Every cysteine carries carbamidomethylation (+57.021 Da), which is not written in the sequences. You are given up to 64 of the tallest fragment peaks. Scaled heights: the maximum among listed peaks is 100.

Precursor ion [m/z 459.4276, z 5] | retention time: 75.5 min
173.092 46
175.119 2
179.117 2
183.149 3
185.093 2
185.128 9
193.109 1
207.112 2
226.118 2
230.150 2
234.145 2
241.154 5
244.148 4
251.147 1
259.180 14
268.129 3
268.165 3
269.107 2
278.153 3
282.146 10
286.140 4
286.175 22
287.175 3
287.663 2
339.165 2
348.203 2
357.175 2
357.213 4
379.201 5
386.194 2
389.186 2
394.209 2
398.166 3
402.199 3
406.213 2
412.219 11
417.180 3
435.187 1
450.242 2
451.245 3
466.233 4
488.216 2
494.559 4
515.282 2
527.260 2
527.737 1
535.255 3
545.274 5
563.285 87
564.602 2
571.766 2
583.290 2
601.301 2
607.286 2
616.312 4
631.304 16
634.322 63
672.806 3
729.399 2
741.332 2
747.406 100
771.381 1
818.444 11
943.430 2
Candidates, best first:
1. TKN[Deamidated]GLSPLHMAAQGDHVECVK (0.95)
Theoretical neutral mass: 2292.0991 Da
Precursor mass error: +1.1 ppm
Backbone bonds with an ion: 14 of 20
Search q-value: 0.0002
Protein: Ankyrin-2 (Ank2, Q8C8R3)
Position in protein: 329-349
Stretches of unproven order: T1-K2, P7-L8, A12-Q13, G14-D15, C19-K21
Peak identities:
- 173.09: b3++
- 230.15: b2
- 268.13: y4++
- 286.14: internal-N[Deamidated]GL
- 348.20: internal-PLH
- 386.19: y6++
- 389.19: y3-NH3
- 402.20: b4
- 406.21: y3
- 488.22: internal-VECV
- 494.56: y13+++
- 515.28: b5
- 527.74: y9-NH3++
- 535.26: y4
- 564.60: y15+++
- 571.77: y10++
- 607.29: y11++
- 616.31: y5-H2O
- 631.30: y17+++
- 634.32: y5
- 672.81: y12++
- 741.33: y13++
- 771.38: y6
- 943.43: y8

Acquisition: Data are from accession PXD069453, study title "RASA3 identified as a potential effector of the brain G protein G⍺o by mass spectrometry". In terms of species, the sample is from Mus musculus. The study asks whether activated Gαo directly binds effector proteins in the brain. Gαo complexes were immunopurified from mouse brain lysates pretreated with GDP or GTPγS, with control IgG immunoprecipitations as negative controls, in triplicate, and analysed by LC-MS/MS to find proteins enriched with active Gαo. Sample details: material: whole brain lysate immunoprecipitate; treatment: anti-Gαo IP, GDP; dose: 100 µM nucleotide; extract: gel plug in-gel tryptic digest. Digestion enzyme: trypsin. Spectra were acquired on Q Exactive Plus.